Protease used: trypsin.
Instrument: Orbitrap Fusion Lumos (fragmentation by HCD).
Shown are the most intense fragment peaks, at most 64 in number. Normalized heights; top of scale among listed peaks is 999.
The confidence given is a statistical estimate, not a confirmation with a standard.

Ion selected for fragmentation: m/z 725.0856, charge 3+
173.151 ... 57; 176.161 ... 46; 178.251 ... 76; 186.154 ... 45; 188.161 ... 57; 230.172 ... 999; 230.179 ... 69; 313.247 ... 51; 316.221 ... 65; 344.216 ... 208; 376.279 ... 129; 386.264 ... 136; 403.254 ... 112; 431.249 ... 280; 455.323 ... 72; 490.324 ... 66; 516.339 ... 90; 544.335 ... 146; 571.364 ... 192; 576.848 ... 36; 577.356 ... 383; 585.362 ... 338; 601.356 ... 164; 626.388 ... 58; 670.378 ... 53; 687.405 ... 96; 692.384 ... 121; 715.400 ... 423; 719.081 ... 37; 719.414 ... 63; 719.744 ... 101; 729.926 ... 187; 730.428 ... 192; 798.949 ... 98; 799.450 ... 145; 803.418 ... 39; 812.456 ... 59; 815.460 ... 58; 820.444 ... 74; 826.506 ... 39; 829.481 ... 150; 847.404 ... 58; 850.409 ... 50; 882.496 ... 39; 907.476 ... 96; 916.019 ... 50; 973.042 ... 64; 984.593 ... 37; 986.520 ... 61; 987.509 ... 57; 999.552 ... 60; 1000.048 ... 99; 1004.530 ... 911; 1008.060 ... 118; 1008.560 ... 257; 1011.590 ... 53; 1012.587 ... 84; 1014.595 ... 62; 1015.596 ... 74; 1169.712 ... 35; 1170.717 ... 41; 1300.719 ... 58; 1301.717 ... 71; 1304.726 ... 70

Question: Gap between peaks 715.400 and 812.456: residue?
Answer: That is a gap of 97.056, so it matches proline (P) (residue mass 97.053).

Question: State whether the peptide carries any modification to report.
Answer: Yes - a TMT 6/10/11-plex tag on the N-terminus, a TMT 6/10/11-plex tag on K7 and a TMT 6/10/11-plex tag on K14.

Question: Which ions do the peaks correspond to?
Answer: 230.17 -> intact tag, 1004.53 -> y(7), 715.40 -> b(5), 577.36 -> y(3), 585.36 -> b(7)^2, 431.25 -> b(2), 344.22 -> b(1), 730.43 -> y(9)^2 M+1, 729.93 -> y(9)^2, 601.36 -> b(4), 544.34 -> b(3), 799.45 -> b(11)^2 M+1, 376.28 -> y(1), 692.38 -> y(4), 403.25 -> a(2), 719.74 -> prec-NH3^3 M+1, 798.95 -> b(11)^2, 907.48 -> y(6), 687.41 -> a(5), 516.34 -> a(3), 820.44 -> y(5), 455.32 -> int(PK(tmt)), 490.32 -> y(2), 316.22 -> a(1), 719.41 -> prec-NH3^3, 986.52 -> y(7)-H2O, 812.46 -> b(6), 815.46 -> y(11)^2, 626.39 -> int(GNPK(tmt)), 987.51 -> y(7)-NH3, 1170.72 -> b(7) M+1, 882.50 -> int(PK(tmt)PSQD), 803.42 -> y(5)-NH3, 719.08 -> prec-H2O^3, 576.85 -> b(7)-NH3^2, 1169.71 -> b(7)

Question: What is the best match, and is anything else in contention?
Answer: {"(tmt)-NSIGNPK(tmt)PSQDSNK(tmt)": "firm, 99%"}

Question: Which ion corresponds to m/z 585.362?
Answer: m/z 585.362 is labelled b(7)^2, which refers to the first 7 residues (NSIGNPK), charge 2+.

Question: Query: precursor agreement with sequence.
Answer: The calculated m/z is 725.0775, so the error is +11.1 ppm.

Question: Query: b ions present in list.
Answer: b1, b2, b3, b4, b5, b6, b7 and b11.

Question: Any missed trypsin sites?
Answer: No missed sites.